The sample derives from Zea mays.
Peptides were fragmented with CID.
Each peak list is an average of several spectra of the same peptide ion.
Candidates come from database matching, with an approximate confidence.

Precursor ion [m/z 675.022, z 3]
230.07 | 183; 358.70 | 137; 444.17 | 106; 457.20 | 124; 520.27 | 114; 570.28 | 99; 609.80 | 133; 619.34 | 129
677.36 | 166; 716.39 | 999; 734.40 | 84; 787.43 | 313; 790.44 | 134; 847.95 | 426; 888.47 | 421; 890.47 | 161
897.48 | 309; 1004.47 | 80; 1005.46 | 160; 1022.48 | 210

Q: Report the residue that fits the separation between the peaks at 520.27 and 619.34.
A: The residue matching the gap of 99.07 is valine (V), residue mass 99.07.

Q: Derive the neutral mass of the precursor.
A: 2022.044 Da, the result of (m/z minus 1.00728) times 3.

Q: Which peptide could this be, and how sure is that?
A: DNVDILHGGTLTAPVEMIK
Conf.: secure, 99%

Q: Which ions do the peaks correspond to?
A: 230.07 (b2+), 358.70 (y6++), 444.17 (b4+), 457.20 (internal PVEM), 520.27 (y4+), 570.28 (internal PVEMI), 609.80 (b12-H2O++), 619.34 (y5+), 677.36 (y13++), 716.39 (y6+), 787.43 (y7+), 790.44 (y15++), 847.95 (y16++), 888.47 (y8+), 897.48 (y17++), 1004.47 (b10-H2O+), 1005.46 (b10-NH3+), 1022.48 (b10+)

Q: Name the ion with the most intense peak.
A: m/z 716.39 is y6+: the last 6 residues (PVEMIK), charge 1+.

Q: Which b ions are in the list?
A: b2, b4 and b10.

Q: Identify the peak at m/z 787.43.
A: The ion y7+ accounts for m/z 787.43: the last 7 residues (APVEMIK), charge 1+.

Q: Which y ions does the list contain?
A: y4, y5, y6, y7, y8, y13, y15, y16 and y17.